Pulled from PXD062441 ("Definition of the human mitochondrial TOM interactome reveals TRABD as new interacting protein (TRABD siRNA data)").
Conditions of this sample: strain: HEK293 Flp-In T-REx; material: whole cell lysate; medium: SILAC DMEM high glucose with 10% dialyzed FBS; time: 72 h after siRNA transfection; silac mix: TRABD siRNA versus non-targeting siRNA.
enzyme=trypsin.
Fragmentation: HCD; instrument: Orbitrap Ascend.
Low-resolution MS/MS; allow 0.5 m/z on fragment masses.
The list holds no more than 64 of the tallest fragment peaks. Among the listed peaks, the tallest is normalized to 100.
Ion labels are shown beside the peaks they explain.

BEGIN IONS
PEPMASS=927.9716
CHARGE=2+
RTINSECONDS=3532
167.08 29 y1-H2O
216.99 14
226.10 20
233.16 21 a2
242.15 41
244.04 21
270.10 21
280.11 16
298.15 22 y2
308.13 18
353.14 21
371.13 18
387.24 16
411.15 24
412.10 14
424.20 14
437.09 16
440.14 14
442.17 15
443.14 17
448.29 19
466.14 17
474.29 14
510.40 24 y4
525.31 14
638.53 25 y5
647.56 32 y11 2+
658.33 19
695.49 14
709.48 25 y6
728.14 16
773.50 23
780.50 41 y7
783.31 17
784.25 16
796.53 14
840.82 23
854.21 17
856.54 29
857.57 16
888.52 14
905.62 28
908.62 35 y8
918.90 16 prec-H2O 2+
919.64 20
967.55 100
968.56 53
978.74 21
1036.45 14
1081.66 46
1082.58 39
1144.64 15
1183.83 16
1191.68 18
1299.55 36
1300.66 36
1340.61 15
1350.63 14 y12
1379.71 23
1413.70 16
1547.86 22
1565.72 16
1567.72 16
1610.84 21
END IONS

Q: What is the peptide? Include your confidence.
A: FLEDGPC(+57.02)QQAAQVLIR(+10.01)
Confidence: 99%

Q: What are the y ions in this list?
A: y2, y4, y5, y6, y7, y8, y11 and y12.

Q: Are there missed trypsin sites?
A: It has none.

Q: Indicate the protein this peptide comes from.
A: PH-interacting protein (PHIP, Q8WWQ0), residues 22 to 37.

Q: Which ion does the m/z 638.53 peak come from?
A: Peak m/z 638.53 -> y5: the last 5 residues (QVLIR), charge 1+.